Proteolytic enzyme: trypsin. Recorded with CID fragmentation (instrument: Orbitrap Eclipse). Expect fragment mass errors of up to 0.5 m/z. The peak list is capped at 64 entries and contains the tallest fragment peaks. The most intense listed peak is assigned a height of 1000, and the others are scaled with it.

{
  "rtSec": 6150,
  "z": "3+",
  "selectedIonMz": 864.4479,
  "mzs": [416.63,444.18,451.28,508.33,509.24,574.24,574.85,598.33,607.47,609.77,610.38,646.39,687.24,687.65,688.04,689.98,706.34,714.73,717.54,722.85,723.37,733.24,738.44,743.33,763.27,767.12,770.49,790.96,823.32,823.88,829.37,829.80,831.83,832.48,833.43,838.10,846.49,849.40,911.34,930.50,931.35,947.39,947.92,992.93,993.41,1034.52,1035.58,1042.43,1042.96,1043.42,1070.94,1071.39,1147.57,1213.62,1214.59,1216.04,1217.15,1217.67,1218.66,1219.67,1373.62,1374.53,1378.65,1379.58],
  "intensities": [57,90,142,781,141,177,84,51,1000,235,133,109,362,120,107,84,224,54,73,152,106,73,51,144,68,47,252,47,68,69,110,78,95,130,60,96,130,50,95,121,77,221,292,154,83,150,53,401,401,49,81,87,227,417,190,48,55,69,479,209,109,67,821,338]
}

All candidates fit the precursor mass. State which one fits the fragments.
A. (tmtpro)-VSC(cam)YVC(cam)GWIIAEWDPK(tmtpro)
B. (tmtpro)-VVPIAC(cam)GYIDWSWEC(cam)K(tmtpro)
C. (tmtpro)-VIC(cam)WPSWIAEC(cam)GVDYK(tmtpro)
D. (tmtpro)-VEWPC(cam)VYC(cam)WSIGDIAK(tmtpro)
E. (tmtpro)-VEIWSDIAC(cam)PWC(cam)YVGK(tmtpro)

(tmtpro)-VEIWSDIAC(cam)PWC(cam)YVGK(tmtpro), option E.

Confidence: near certain, 99%
What each peak is: {"y1 +K(tmtpro)": 451.28, "y2 +G": 508.33, "y3 +V": 607.47, "y4 +Y": 770.49, "y5 +C(cam)": 930.50, "y7 +PW": 1213.62, "y8 +C(cam)": 1373.62, "y8^2": 687.24, "y9^2 +A": 722.85, "b3 +(tmtpro)-VEI": 646.39, "b4 +W": 832.48, "b6 +SD": 1034.52, "b7 +I": 1147.57, "b8 +A": 1218.66, "b8^2": 609.77, "b9 +C(cam)": 1378.65, "b9^2": 689.98, "b10^2 +P": 738.44, "b11^2 +W": 831.83, "b12^2 +C(cam)": 911.34, "b13^2 +Y": 992.93, "b14^2 +V": 1042.43, "b15^2 +G": 1071.39, "y2 13C": 509.24, "b4 13C": 833.43, "y5 13C": 931.35, "b6 13C": 1035.58, "y7 13C": 1214.59, "b8 13C": 1219.67, "y8 13C": 1374.53, "b9 13C": 1379.58}